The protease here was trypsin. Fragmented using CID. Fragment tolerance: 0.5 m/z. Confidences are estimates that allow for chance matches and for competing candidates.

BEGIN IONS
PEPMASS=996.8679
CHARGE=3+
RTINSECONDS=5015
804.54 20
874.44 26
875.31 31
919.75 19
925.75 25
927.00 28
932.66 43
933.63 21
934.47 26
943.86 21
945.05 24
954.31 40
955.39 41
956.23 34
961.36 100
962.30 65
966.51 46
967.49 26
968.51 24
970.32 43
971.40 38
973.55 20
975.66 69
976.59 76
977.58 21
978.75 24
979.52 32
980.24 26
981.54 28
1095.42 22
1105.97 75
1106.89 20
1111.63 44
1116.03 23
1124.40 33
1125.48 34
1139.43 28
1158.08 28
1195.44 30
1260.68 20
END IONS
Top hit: none found